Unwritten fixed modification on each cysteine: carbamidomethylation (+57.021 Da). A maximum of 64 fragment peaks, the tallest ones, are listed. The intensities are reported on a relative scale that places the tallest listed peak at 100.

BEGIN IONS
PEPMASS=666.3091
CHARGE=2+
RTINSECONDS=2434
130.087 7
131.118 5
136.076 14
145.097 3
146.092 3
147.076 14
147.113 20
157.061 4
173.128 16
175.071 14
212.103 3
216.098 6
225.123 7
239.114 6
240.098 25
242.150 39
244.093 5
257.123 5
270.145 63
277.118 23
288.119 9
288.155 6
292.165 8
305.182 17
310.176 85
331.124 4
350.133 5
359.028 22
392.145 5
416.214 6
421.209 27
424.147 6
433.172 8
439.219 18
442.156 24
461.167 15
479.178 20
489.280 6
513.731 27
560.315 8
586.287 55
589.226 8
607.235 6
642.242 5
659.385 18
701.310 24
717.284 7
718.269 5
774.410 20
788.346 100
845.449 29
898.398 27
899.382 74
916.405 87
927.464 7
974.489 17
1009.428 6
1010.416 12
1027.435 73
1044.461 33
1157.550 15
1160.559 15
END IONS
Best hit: SSLQQSDFEYK
Match probability: 99%
Formula: C58H86N14O22
Calculated mass: 1330.6041 Da
Precursor error: -0.3 ppm
Explained intensity: 73%
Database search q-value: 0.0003
Protein's organism: Mus musculus
Neutral mass: 1330.604 Da
Residues whose order the peaks leave open: none
What each peak is:
130.087  y1-NH3
136.076  immonium Y
147.076  a2
147.113  y1
157.061  b2-H2O
175.071  b2
216.098  int QS
242.150  int LQ
257.123  int QQ
270.145  b3-H2O
277.118  int FE
288.155  b3
292.165  y2-H2O
310.176  y2
331.124  int QSD
350.133  int SDF
392.145  int DFE
416.214  b4
421.209  y3-H2O
439.219  y3
479.178  int SDFE
513.731  y8-H2O 2+
586.287  y4
701.310  y5
788.346  y6
898.398  y7-H2O
899.382  y7-NH3
916.405  y7
1027.435  y8-NH3
1044.461  y8
1157.550  y9
Likely also present: ATDAEADVASLNR (2+, m/z 666.82): b3 288.119, y4 489.280, y5 560.315, y6 659.385, y7 774.410, y8 845.449, y9 974.489, y11 1160.559

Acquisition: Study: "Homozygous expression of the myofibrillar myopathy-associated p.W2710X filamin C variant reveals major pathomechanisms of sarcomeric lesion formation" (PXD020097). Organism(s): Mus musculus. Sample details: material: soleus muscle fiber sarcoplasm, laser-microdissected; extract: tryptic digest. Digestion protease: trypsin. Instrument used: Q Exactive.